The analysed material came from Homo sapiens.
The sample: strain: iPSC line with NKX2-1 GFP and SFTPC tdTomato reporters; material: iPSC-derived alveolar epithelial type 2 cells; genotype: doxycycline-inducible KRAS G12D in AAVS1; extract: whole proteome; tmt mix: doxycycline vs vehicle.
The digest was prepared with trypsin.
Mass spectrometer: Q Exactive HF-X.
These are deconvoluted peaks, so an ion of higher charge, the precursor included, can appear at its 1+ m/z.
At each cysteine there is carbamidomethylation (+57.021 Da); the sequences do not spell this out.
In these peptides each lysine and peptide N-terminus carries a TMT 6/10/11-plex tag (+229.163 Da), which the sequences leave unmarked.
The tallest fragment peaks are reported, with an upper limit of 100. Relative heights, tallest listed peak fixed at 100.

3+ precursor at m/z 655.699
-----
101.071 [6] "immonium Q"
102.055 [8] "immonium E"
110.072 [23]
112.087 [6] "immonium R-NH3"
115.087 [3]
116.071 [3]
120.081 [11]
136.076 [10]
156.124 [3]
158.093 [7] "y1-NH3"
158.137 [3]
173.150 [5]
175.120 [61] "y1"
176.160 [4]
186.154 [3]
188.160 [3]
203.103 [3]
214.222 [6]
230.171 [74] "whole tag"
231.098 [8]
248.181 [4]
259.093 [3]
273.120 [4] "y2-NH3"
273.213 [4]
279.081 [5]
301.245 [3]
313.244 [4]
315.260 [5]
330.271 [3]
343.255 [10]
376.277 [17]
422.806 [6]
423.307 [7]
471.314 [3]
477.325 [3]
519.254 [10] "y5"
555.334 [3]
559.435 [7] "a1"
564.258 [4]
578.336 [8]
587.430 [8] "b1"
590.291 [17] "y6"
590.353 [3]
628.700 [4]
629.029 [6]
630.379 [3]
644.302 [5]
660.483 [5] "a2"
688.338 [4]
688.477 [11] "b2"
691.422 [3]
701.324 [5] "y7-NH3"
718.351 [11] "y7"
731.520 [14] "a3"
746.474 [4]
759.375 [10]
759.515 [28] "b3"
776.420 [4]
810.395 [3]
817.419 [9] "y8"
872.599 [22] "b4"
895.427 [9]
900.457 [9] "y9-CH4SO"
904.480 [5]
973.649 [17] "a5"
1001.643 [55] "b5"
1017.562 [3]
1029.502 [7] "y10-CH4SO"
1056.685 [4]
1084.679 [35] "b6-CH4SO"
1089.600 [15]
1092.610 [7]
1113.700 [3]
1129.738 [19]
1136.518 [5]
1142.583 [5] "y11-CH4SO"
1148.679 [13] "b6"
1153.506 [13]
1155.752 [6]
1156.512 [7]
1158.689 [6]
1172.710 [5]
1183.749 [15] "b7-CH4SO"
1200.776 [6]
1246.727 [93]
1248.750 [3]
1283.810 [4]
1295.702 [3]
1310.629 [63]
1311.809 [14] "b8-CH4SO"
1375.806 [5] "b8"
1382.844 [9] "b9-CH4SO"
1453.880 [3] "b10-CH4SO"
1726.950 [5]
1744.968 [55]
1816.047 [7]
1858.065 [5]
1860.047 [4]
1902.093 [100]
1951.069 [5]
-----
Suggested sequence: KTALEM[Oxidation]VQAAGTDR (confidence 99%)
Modifications: oxidation on M6; Monoisotopic mass: 1964.0767 Da; Matched intensity: 42%; Protein: DNA-directed RNA polymerases I and III subunit RPAC2 (POLR1D, P0DPB6); Location: 24-37; Neutral mass: 1964.075 Da; Residues the ladder does not order: A10-D13